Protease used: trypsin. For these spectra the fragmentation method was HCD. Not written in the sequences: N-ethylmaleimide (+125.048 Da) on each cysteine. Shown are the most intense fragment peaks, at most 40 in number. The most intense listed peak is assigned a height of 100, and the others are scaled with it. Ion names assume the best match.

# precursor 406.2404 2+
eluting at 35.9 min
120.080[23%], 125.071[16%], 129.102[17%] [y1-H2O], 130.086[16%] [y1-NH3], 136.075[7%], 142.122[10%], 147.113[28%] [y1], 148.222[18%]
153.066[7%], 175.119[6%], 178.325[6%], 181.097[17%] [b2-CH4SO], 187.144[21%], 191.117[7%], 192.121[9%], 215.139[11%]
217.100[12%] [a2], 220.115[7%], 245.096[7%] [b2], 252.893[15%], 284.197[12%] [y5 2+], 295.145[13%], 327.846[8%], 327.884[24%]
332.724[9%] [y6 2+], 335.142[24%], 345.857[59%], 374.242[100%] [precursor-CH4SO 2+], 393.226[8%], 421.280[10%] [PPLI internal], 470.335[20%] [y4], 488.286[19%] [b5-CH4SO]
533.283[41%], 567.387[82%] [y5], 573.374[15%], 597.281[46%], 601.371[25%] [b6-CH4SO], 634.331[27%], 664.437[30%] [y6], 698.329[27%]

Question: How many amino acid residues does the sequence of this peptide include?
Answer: The peptide has 7 residues.

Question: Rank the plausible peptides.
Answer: M[Oxidation]PPPLIK (0.95)

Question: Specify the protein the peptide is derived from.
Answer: fumarate hydratase (RHTO0S_28e01222g, A0A061BHY4, Rhodotorula toruloides), residues 69 to 75; number of other genes with the same peptide: 2.

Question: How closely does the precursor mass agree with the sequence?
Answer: Calculated m/z: 406.2410; error: -1.4 ppm.

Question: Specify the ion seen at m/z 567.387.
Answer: m/z 567.387 is y5: the last 5 residues (PPLIK), charge 1+.